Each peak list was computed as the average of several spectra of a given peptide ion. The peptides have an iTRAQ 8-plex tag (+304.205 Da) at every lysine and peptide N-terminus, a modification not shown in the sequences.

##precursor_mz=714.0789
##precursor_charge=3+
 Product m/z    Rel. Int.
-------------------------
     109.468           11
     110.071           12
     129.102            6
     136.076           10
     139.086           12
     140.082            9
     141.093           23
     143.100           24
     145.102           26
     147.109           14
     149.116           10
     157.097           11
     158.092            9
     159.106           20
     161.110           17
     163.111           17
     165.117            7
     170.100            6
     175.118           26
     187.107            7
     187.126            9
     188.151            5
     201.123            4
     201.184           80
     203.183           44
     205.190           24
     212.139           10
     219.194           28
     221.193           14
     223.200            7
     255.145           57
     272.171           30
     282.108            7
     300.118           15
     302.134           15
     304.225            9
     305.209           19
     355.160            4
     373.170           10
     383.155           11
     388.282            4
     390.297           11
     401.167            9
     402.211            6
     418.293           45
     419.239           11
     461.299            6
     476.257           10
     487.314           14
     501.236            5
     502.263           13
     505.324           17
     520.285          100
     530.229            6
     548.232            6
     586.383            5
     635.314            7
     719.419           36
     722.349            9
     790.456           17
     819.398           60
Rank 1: ISVDAVKPSDTFPR
Probability correct: 99%
Elemental formula: C82[13C]14H158N24[15N]2O28
Intensity explained: 51%
Source protein: Glycine dehydrogenase (decarboxylating) 1, mitochondrial (GLDP1, Q94B78)
Residues: 68-81
Residues whose order the peaks leave open: V3-D4, V6-K7
Matched peaks:
158.092  y1-NH3
175.118  y1
187.107  int. SV
255.145  y2-NH3
272.171  y2
282.108  int. PSD-H2O
300.118  int. PSD
302.134  int. SVD
305.209  cleaved tag
373.170  int. SVDA
390.297  a1
401.167  int. PSDT
402.211  y3-NH3
418.293  b1
419.239  y3
487.314  b2-H2O
505.324  b2
520.285  y4
548.232  int. PSDTF
586.383  b3-H2O
635.314  y5
719.419  b4
722.349  y6
790.456  b5
819.398  y7

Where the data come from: Organism(s): Arabidopsis thaliana. Fragmentation was done with HCD.